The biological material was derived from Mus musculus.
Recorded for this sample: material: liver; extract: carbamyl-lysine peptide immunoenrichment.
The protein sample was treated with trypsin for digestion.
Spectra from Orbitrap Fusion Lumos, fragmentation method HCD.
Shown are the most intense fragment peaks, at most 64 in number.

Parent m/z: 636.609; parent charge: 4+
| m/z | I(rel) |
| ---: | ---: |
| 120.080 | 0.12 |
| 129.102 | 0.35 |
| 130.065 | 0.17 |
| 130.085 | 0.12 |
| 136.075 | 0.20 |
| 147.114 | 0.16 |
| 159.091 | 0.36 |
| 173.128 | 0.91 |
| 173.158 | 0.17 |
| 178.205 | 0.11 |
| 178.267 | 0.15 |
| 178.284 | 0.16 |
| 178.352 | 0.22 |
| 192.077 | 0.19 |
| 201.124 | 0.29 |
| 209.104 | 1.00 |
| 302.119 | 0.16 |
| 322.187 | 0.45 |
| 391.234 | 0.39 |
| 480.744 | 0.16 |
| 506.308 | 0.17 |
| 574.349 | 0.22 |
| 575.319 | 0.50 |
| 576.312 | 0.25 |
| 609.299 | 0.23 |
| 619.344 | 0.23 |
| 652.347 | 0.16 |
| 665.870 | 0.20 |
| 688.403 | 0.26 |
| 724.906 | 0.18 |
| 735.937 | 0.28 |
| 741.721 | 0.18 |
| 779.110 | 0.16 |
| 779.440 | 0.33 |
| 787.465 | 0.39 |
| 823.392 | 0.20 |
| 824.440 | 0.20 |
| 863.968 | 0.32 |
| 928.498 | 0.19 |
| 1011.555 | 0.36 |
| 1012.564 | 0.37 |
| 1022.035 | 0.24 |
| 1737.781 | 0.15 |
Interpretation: AHLLADMAHISGLVAAK[Carbamidomethyl]VIPSPFK, 65%
Neutral mass: 2542.407 Da
Explained peaks: 147.114 is y1 | 391.234 is y3 | 575.319 is y5 | 688.403 is y6 | 787.465 is y7 | 735.937 is y14++ | 574.349 is y16+++ | 779.110 is y22+++ | 209.104 is b2 | 322.187 is b3 | 506.308 is b5 | 480.744 is b9++ | 619.344 is b18+++ | 129.102 is y1-H2O | 130.085 is y1-NH3 | 173.128 is IS-CO internal | 201.124 is IS internal | 120.080 is imm F | 779.440 is y22+++ 13C